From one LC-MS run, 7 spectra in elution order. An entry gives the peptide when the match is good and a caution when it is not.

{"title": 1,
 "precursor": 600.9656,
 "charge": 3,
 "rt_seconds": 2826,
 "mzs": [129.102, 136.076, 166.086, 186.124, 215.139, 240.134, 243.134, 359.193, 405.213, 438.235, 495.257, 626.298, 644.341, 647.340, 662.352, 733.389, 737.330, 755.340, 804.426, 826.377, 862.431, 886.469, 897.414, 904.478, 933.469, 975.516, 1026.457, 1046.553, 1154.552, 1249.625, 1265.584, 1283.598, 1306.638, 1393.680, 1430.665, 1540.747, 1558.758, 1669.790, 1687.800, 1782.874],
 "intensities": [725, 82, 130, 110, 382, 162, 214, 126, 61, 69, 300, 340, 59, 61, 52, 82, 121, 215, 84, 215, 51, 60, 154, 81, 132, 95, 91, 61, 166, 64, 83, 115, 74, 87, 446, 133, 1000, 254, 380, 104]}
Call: IEKFEKEAAEMGKGSF 0.99
Molecular formula: C80H125N19O26S; Bonds covered: 13 of 15
Explained peaks: {"y1": 166.086, "int. GK": 186.124, "a2": 215.139, "b2": 243.134, "int. EKF": 405.213, "y4": 438.235, "y5": 495.257, "y6": 626.298, "b5": 647.340, "y7-H2O": 737.330, "y7": 755.340, "y8": 826.377, "b7-H2O": 886.469, "y9": 897.414, "b7": 904.478, "b8": 975.516, "y10": 1026.457, "b9": 1046.553, "y11": 1154.552, "y12-H2O": 1265.584, "y12": 1283.598, "b11": 1306.638, "y13": 1430.665, "y14-H2O": 1540.747, "y14": 1558.758, "y15-H2O": 1669.790, "y15": 1687.800}

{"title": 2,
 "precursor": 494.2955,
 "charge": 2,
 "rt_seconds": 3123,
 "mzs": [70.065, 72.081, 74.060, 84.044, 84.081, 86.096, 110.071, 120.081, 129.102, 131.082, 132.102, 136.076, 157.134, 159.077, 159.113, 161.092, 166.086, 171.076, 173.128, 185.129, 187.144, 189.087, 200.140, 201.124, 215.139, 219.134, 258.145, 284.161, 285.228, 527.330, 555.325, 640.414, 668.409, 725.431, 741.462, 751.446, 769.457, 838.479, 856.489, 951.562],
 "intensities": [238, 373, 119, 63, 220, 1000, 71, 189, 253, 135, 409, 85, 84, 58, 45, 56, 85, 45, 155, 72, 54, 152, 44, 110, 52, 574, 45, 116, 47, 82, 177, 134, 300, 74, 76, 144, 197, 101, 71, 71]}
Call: VAREVLTSL 0.90; or LKQQGITSL 0.05
More than one sequence is compatible with the scan.
Molecular formula: C43H78N12O14; Bonds covered: 4 of 8; Protein: TELO2-interacting protein 2 (TTI2, Q6NXR4)
Explained peaks for the leading candidate: {"imm. V": 72.081, "imm. T": 74.060, "imm. E-H2O": 84.044, "imm. L/I": 86.096, "y1": 132.102, "int. TS-CO": 161.092, "int. TS-H2O": 171.076, "int. LT-CO": 187.144, "int. TS": 189.087, "y2-H2O": 201.124, "int. LT": 215.139, "y2": 219.134, "a5": 527.330, "b5": 555.325, "a6": 640.414, "b6": 668.409, "a7": 741.462, "b7-H2O": 751.446, "b7": 769.457, "b8-H2O": 838.479, "b8": 856.489}

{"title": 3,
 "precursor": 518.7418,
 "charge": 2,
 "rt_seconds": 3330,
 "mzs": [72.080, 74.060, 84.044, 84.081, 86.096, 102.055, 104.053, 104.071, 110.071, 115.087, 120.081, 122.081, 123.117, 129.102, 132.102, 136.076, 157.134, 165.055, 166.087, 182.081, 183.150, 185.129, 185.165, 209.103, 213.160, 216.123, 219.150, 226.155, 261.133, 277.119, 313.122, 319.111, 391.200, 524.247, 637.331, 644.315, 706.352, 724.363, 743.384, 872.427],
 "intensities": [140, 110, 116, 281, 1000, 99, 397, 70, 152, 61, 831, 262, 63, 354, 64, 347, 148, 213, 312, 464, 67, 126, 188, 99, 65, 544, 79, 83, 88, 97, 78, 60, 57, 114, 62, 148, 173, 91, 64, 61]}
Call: HAISDLSMY 0.99
Molecular formula: C45H69N11O15S; Bonds covered: 5 of 8; Protein: Kynurenine 3-monooxygenase (KMO, O15229)
Explained peaks: {"imm. L/I": 86.096, "imm. M": 104.053, "imm. H": 110.071, "imm. Y": 136.076, "y1": 182.081, "b2": 209.103, "y2": 313.122, "b5": 524.247, "b6": 637.331, "b7-H2O": 706.352, "b7": 724.363}

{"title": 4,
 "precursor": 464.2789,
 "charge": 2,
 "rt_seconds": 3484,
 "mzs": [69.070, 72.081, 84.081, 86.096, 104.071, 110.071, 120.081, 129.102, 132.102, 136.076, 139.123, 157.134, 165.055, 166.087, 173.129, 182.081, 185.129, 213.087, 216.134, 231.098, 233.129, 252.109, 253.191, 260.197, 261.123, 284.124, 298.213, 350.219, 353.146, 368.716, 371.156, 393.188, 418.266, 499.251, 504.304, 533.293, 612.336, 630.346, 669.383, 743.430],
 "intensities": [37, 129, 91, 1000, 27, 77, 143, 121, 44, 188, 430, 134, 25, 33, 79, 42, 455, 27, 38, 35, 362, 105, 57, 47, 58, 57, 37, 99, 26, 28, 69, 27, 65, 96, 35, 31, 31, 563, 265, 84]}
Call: IAIPDASKL 0.99
Molecular formula: C42H74N10O13; Bonds covered: 6 of 8; Protein: Dynactin subunit 3 (DCTN3, O75935)
Explained peaks: {"imm. K-NH3": 84.081, "imm. L/I": 86.096, "y1": 132.102, "a2": 157.134, "b2": 185.129, "int. PD": 213.087, "int. SK": 216.134, "y2": 260.197, "int. PDA": 284.124, "b3": 298.213, "int. PDAS": 371.156, "y4": 418.266, "int. PDASK": 499.251, "y5": 533.293, "y6-H2O": 612.336, "y6": 630.346, "y7": 743.430}

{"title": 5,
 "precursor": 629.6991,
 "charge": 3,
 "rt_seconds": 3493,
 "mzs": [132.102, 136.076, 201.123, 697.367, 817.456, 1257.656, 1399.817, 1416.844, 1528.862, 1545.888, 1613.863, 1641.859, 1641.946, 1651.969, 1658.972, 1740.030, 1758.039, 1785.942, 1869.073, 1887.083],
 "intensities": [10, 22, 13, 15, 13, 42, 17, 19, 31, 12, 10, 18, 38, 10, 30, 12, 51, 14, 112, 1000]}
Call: EVIEYARLRGIRVLAE 0.90
Molecular formula: C84H143N25O24; Bonds covered: 5 of 15; Protein: Beta-hexosaminidase subunit alpha (HEXA, P06865)
Explained peaks: {"imm. Y": 136.076, "a2": 201.123, "y12-NH3": 1399.817, "y12": 1416.844, "y13-NH3": 1528.862, "y13": 1545.888, "y14-NH3": 1641.946, "b14-NH3": 1651.969, "y14": 1658.972, "b15": 1740.030, "y15": 1758.039, "precursor": 1887.083}

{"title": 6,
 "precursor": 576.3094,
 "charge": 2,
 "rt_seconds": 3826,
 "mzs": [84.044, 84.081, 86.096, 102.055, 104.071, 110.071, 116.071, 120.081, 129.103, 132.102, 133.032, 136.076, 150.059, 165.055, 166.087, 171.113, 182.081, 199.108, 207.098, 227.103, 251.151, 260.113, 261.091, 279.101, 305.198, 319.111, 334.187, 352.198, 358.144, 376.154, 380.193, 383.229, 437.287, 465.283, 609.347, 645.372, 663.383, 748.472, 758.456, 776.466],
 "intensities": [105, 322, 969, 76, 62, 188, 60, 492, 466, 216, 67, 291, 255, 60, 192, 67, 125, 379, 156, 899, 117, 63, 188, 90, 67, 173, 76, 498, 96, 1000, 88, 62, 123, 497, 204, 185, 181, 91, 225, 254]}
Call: ITHLPTIPEM 0.99
Molecular formula: C52H86N12O15S; Bonds covered: 6 of 9; Protein: Cyclin-G1 (CCNG1, P51959)
Explained peaks: {"imm. E-H2O": 84.044, "imm. L/I": 86.096, "imm. E": 102.055, "imm. H": 110.071, "y1": 150.059, "int. PT-CO": 171.113, "int. PT": 199.108, "int. PE": 227.103, "int. HL": 251.151, "y2-H2O": 261.091, "y2": 279.101, "b3-H2O": 334.187, "b3": 352.198, "y3-H2O": 358.144, "y3": 376.154, "a4": 437.287, "b4": 465.283, "b6-H2O": 645.372, "b6": 663.383, "a7": 748.472, "b7-H2O": 758.456, "b7": 776.466}

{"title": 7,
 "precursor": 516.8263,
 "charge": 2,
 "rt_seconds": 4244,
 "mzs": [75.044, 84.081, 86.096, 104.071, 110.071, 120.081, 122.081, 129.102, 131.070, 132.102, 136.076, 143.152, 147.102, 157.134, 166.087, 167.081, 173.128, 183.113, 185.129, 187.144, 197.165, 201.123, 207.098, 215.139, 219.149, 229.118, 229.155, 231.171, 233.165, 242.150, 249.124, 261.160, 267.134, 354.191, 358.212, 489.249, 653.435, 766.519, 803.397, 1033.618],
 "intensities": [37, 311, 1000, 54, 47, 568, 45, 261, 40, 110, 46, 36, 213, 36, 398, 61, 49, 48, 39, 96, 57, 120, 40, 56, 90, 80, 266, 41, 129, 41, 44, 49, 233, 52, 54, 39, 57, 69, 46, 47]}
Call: KIKPVSLTF 0.55; or KIIQLGLTF 0.20
More than one sequence is compatible with the scan.
Explained peaks for the leading candidate: {"imm. K-NH3": 84.081, "imm. L/I": 86.096, "imm. F": 120.081, "y1": 166.087, "int. SL-CO": 173.128, "int. SL-H2O": 183.113, "int. LT-CO": 187.144, "int. SL": 201.123, "int. LT": 215.139, "y2-H2O": 249.124, "y2": 267.134, "b6": 653.435, "b7": 766.519}

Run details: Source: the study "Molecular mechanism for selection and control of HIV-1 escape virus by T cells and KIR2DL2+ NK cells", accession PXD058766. The study's record names Homo sapiens and Human immunodeficiency virus 1. Recorded for this sample: strain: CD4.221-C*12:02; material: B lymphoblastoid cells; treatment: HIV-1 NL4-3 PolV472A infection; genotype: virus Pol V472A mutant; time: 3 days post infection; extract: HLA class I peptides (W6/32 immunoprecipitation); fraction: even fraction pool. Enzyme field: none; sample not digested. Instrument used: Q Exactive HF.